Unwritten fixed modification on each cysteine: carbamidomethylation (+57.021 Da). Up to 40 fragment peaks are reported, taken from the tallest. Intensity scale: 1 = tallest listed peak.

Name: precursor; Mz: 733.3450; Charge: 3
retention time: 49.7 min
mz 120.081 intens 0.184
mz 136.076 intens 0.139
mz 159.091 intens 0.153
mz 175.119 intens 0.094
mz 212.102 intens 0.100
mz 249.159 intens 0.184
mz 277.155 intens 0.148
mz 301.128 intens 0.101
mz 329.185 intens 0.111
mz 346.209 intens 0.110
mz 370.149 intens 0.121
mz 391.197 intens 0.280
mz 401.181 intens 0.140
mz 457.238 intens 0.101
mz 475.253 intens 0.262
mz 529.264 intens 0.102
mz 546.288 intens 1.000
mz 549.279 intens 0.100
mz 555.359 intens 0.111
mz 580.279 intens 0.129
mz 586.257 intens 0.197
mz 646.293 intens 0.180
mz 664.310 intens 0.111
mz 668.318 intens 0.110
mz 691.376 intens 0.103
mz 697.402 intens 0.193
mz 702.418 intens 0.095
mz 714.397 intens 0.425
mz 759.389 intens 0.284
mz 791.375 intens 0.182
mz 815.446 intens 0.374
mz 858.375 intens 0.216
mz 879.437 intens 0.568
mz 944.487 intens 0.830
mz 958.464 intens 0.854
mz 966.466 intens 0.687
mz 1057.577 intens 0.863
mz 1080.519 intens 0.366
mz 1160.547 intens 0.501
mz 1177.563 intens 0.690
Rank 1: LYNWSIEDPNSFWAEQAK
Confidence in the match: near certain
Elemental formula: C102H140N24O31 | Calculated monoisotopic mass: 2197.0116 Da | Error: +0.7 ppm | Intensity explained: 56% | Bond coverage: 10 of 17 | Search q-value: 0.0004 | Observed mass: 2197.013 Da | Order not fixed by the main ion series: L1-Y2, W4-S5, I6-D8, F12-W13, Q16-K18
Peaks accounted for: y3 (346.21), y4 (475.25), y5 (546.29), y7 (879.44), y8 (966.47), y9 (1080.52), y10 (1177.56), b2 (277.16), b3 (391.20), b5 (664.31), y3-17 (329.19), y4-18 (457.24), y5-17 (529.26), y10-17 (1160.55), y10-18^2 (580.28), b5-18 (646.29), b6-18 (759.39), a2 (249.16), PN internal (212.10), NW internal (301.13), imm(F) (120.08), imm(Y) (136.08), imm(W) (159.09)

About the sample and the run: This one is from Polytomella sp. SAG 198.80. The study asks which metabolic pathways let the non-photosynthetic green alga Polytomella sp. assimilate butyrate, a volatile fatty acid found in dark fermentation effluents. Cells were grown on acetate or butyrate at 1 gC/L, sampled in exponential phase and compared by label-free quantitative proteomics, with three biological replicates per carbon source. The sample: strain: SAG 198.80; material: cells; medium: HAP medium with acetate (1 gC/L); time: exponential growth phase. Enzyme used for proteolysis: trypsin. Tandem mass spectra were obtained on Q Exactive HF.